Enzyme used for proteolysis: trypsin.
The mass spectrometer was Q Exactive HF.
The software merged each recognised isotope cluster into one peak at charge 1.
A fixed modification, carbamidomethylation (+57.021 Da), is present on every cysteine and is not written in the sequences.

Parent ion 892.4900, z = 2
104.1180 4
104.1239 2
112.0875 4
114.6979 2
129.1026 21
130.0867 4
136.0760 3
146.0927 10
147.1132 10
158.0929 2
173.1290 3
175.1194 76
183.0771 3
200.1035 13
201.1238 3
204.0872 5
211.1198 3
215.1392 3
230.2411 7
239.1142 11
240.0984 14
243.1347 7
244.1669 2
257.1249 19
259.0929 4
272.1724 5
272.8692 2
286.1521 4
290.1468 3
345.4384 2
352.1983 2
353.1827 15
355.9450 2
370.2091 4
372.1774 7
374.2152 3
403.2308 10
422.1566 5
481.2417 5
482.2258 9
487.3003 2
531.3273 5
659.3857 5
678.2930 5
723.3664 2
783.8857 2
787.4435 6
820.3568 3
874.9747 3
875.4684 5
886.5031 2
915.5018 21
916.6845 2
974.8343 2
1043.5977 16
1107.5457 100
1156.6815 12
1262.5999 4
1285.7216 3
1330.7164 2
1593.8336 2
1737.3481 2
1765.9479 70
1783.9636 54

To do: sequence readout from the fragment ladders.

The precursor, m/z 892.4900 with charge state 2+, has neutral mass 1782.965 Da.

Beginning at water plus a proton (19.018), read the y ions from the C-terminus:
y1 175.1194: +156.1016 = R
y2 290.1468: +115.0274 = D
y3 403.2308: +113.0840 = L/I
y4 531.3273: +128.0965 = K
y5 659.3857: +128.0584 = Q
y6 787.4435: +128.0578 = Q
y7 915.5018: +128.0583 = Q
y8 1043.5977: +128.0959 = K
y9 1156.6815: +113.0838 = L/I
y10 1285.7216: +129.0401 = E
From: last y ion; to: whole peptide (MH+); difference: 498.25 = an open gap

The b series goes from the N-terminus, and its starting value is a proton (1.007):
b2 257.1249: +256.1176 = possibly Q + Q
b3 370.2091: +113.0842 = L/I

From b 370.2091, y 1285.7216 and the neutral mass: 129.05 = E

So far the sequence reads (256.1176 Da)LEELKQQQKLDR, with masses in place of the unread parts. Each L may be isoleucine.

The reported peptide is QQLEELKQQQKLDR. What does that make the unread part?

QQ weighs 256.117, for the gap of 256.1176.
The peptide's calculated mass is 1782.959 Da.

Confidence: 0.99
Assigned peaks: 112.0875: imm R-17, 158.0929: y1-17, 175.1194: y1, 239.1142: b2-18, 240.0984: b2-17, 257.1249: b2, 290.1468: y2, 352.1983: b3-18, 353.1827: b3-17, 370.2091: b3, 372.1774: internal-LEE, 403.2308: y3, 481.2417: b4-18, 482.2258: b4-17, 531.3273: y4, 659.3857: y5, 723.3664: b6-18, 787.4435: y6, 915.5018: y7, 1043.5977: y8, 1156.6815: y9, 1285.7216: y10, 1783.9636: p